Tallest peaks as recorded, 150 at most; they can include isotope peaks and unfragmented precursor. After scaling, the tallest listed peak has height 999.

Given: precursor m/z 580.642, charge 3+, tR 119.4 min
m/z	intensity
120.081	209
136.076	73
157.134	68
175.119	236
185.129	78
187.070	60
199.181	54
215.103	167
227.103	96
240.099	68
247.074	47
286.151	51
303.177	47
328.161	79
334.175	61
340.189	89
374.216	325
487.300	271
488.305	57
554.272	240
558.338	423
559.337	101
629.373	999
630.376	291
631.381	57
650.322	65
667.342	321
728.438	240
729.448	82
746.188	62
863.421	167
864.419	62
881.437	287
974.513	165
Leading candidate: QQAPELVDMVAALAQR 0.99
Elemental formula: C74H126N22O24S; Calculated monoisotopic mass: 1738.9036 Da; Matched intensity: 87%; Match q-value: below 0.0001; Protein match: Protease HtpX homolog (htpX, A1AZW2); Organism: Paracoccus denitrificans
Explained peaks: y1+ 175.12, y2+ 303.18, y3+ 374.22, y4+ 487.30, y5+ 558.34, y6+ 629.37, y7+ 728.44, y9+ 974.51, b3+ 328.16, b6+ 667.34, b8+ 881.44, y2-NH3+ 286.15, b2-NH3+ 240.10, b6-NH3+ 650.32, b8-H2O+ 863.42, int(AL-CO) 157.13, int(AL) 185.13, int(VD) 215.10, int(PE) 227.10, int(DM) 247.07, int(PEL) 340.19, y4+ M+1 488.31, y5+ M+1 559.34, y6+ M+1 630.38, y6+ M+2 631.38, y7+ M+1 729.45, b8-H2O+ M+1 864.42

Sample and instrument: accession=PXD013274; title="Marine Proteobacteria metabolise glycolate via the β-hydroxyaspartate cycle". Taxonomy: Paracoccus denitrificans PD1222. Mid-exponential cells in minimal medium with succinate or glycolate; SDS lysis with heat and sonication, TCEP reduction, iodoacetamide alkylation, SP3 cleanup, trypsin digestion, C18 desalting; LC-MS/MS on Q Exactive. Sample details: strain: PD1222; material: cells; time: mid-exponential phase; extract: SDS lysate, tryptic peptides (SP3). Proteins were cut into peptides with trypsin. Spectra were acquired on Q Exactive.